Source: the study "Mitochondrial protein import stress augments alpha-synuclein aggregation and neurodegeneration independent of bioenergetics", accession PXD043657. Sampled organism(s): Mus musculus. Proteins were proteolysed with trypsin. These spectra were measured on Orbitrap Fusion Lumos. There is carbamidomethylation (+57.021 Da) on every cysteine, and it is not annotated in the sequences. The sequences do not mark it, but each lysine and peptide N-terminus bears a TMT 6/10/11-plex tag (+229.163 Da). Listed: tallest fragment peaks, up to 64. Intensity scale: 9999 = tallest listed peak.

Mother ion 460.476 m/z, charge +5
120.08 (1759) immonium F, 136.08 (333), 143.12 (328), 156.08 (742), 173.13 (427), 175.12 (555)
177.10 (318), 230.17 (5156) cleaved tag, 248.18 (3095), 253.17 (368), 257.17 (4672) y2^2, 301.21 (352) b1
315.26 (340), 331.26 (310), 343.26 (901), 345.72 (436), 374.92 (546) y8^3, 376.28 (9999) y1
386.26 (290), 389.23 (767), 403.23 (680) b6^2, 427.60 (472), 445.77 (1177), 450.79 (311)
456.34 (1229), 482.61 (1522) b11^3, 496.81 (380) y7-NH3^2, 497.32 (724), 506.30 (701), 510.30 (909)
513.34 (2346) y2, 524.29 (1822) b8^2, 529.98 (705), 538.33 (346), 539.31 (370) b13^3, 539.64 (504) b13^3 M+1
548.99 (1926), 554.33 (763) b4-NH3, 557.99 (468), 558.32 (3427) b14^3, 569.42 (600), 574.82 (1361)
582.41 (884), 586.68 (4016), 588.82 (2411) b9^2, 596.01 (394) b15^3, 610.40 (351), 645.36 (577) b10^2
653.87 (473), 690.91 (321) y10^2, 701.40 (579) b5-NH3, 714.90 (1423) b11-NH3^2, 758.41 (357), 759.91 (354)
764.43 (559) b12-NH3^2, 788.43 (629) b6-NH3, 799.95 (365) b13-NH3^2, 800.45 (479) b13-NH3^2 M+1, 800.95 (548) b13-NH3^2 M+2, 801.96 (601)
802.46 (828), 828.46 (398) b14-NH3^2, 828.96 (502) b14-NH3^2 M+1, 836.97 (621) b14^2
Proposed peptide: AGRGFSLEELRVAGIHK, 0.99
Modified residues: only the fixed ones | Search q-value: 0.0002 | Measured neutral mass: 2297.344 Da